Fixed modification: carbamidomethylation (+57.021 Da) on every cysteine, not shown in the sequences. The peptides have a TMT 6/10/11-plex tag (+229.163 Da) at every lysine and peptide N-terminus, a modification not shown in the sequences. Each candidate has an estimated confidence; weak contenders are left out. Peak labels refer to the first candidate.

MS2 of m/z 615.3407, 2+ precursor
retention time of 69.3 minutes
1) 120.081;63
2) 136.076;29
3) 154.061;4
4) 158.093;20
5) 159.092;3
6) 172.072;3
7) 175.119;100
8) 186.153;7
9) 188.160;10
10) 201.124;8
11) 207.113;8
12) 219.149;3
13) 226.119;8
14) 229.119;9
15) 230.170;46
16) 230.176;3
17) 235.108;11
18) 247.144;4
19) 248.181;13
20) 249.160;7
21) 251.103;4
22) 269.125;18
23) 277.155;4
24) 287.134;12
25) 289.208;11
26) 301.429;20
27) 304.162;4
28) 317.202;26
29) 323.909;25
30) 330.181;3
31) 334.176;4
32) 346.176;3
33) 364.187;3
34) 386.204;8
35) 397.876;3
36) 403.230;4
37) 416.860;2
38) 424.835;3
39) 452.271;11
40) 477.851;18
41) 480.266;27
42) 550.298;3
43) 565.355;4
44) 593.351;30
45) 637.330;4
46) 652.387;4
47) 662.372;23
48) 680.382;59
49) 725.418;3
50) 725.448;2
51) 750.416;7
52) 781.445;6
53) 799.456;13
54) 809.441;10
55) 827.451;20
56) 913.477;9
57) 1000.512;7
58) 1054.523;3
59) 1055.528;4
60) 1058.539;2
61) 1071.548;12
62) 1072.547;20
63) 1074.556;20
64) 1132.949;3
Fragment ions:
120.081,imm F
136.076,imm Y
158.093,y1-NH3
175.119,y1
201.124,internal LS
207.113,internal SF-CO
219.149,internal FV-CO
229.119,internal VE
230.170,cleaved tag
235.108,internal SF
247.144,internal FV
249.160,internal YL-CO
277.155,internal YL
287.134,y2-NH3
289.208,a1
304.162,y2
317.202,b1
334.176,internal SFV
346.176,internal YLS-H2O
364.187,internal YLS
386.204,y3-NH3
403.230,y3
452.271,a2
480.266,b2
550.298,y4
565.355,a3
593.351,b3
637.330,y5
652.387,a4
662.372,b4-H2O
680.382,b4
750.416,y6
799.456,a5
809.441,b5-H2O
827.451,b5
913.477,y7
Call: SYLSFVER, probability 99%
Mods: only the fixed ones | Chemical formula: C54[13C]4H89N12[15N]O16 | Precursor error: +1.1 ppm | Source protein: BMP/retinoic acid-inducible neural-specific protein 1 (Brinp1, Q920P3) | Residues: 53-60 | Neutral mass: 1228.667 Da

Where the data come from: organism=Mus musculus. Experimental condition: run type: fraction series; material: hippocampus; time: 12 months of age; extract: RIPA-insoluble fraction (8 M urea, 2% SDS); tmt mix: wild type and N40K transgenic; fraction: 15. Peptides were produced with trypsin as the protease. Tandem mass spectra were obtained on Q Exactive HF by means of HCD fragmentation.